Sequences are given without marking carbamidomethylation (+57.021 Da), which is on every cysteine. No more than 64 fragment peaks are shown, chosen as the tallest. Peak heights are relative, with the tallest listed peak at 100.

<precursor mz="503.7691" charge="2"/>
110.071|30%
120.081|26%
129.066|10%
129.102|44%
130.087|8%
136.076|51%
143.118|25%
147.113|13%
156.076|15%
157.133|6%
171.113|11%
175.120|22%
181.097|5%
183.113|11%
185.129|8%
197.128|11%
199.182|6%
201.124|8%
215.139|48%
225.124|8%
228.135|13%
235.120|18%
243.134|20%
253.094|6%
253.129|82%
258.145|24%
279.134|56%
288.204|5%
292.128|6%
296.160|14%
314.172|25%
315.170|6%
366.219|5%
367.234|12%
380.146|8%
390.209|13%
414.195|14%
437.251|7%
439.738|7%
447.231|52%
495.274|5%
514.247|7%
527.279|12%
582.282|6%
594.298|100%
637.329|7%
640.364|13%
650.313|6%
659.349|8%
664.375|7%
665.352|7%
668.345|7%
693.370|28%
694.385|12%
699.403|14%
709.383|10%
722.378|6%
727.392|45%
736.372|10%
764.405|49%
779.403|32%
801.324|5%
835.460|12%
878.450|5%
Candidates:
1) ELAVFGASGR (firm)
Modifications: none; Chemical formula: C44H71N13O14; Monoisotopic mass: 1005.5243 Da; Precursor error: -0.7 ppm; Bonds covered: 6 of 9; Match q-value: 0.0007; Measured neutral mass: 1005.524 Da; Order taken from the database: E1-L2, A7-G9
Matched peaks:
175.120 y1
390.209 y4
447.231 y5
594.298 y6
693.370 y7
764.405 y8
243.134 b2
314.172 b3
225.124 b2-18
296.160 b3-18
215.139 a2
120.081 F immonium

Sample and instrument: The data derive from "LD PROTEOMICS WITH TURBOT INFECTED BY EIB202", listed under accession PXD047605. Source species: Scophthalmus maximus. Experimental condition: material: liver lipid droplets; time: 48 hours post-injection; treatment: PBS injection (control). Digestion of the proteins employed trypsin. How were the spectra acquired? On Q Exactive HF, using HCD.